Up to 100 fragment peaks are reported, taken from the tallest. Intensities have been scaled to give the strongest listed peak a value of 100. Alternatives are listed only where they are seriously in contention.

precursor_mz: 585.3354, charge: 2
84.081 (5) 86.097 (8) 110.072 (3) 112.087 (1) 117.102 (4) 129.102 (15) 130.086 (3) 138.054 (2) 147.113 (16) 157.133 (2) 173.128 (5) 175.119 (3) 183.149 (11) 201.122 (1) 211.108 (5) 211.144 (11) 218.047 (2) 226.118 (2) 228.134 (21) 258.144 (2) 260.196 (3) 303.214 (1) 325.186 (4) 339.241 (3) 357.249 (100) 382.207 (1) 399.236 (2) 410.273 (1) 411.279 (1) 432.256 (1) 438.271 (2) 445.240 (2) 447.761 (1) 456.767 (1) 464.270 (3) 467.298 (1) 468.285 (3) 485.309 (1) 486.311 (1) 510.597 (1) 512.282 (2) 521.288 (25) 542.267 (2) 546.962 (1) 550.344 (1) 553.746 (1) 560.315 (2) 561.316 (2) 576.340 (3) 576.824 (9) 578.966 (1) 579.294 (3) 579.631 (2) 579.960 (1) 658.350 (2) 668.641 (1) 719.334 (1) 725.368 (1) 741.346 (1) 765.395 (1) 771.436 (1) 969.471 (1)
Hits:
1. IERIPEREK (99%)
PTMs: none | Elemental formula: C50H88N16O16 | Mass error: -0.1 ppm | From protein: UPF3 regulator of nonsense transcripts homolog B (yeast) (Upf3b, Q3ULL6) | Protein's organism: Mus musculus | Order not fixed by the main ion series: I1-E2, P5-E6
Fragment matches:
m/z 147.113: y1
m/z 432.256: y3
m/z 658.350: y5
m/z 771.436: y6
m/z 464.270: y7++
m/z 399.236: b3
m/z 447.761: b7++
m/z 512.282: b8++
m/z 129.102: y1-H2O
m/z 130.086: y1-NH3
m/z 258.144: y2-H2O
m/z 382.207: b3-NH3
m/z 576.824: parent-NH3++
m/z 84.081: Imm-K-NH3
m/z 86.097: Imm-L/I
m/z 112.087: Imm-R-NH3

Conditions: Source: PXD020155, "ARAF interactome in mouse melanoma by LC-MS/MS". Taxon: Mus musculus. Experimental condition: strain: NRAS-mutated mouse melanoma cells; material: cultured melanoma cells; medium: HAM F-12 with 10% fetal bovine serum; extract: anti-ARAF immunoprecipitation, on-bead tryptic digest. Protease: trypsin. The mass spectrometer used was Q Exactive HF-X, with HCD as the fragmentation method.